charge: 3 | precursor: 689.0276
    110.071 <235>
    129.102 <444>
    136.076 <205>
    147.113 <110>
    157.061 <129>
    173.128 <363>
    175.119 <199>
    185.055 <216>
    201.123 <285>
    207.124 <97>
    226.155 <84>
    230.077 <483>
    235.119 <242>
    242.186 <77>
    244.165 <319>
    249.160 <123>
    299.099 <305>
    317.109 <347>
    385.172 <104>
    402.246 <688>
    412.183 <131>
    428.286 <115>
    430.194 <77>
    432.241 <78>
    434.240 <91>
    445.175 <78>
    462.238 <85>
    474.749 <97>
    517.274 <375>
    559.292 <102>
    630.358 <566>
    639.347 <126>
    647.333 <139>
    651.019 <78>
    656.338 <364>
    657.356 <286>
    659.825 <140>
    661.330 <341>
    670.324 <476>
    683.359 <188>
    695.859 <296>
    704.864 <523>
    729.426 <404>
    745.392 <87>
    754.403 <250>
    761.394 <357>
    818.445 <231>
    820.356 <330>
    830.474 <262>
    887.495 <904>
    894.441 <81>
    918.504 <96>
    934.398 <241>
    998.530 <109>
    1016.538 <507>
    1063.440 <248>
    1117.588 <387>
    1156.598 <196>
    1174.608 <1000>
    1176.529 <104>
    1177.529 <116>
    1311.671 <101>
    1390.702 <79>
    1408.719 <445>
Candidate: NN[+0.9840]SLKVPHGTEGTVIDVQR
Certainty: 0.80
Other candidates: N[+0.9840]NSLKVPHGTEGTVIDVQR 0.15
Precursor neutral mass: 2064.061 Da
Peak identities for the leading candidate: 110.07 imm H; 173.13 internal SL-CO; 175.12 y1; 201.12 internal SL; 207.12 internal PH-CO; 230.08 b2; 235.12 internal PH; 242.19 internal LK; 299.10 b3-H2O; 317.11 b3; 402.25 y3; 412.18 b4-H2O; 428.29 internal SLKV; 430.19 b4; 474.75 b9(2+); 517.27 y4; 559.29 y10(2+); 630.36 y5; 639.35 b6-H2O; 647.33 y12-H2O(2+); 651.02 y18(3+); 656.34 y12(2+); 657.36 b6; 659.83 b13-H2O(2+); 683.36 p-NH3(3+); 695.86 y13-H2O(2+); 704.86 y13(2+); 729.43 y6; 745.39 y14-H2O(2+); 754.40 b7; 818.45 y15(2+); 830.47 y7; 887.50 y8; 918.50 y17(2+); 998.53 y9-H2O; 1016.54 y9; 1117.59 y10; 1156.60 y11-H2O; 1174.61 y11; 1311.67 y12; 1390.70 y13-H2O; 1408.72 y13

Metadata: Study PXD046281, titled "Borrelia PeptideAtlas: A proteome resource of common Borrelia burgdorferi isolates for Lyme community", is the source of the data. The sample was prepared from Borreliella burgdorferi. Sample conditions: run type: fraction series; strain: B31-5A4; extract: total proteome, high pH reversed-phase fractionation; fraction: fraction 3.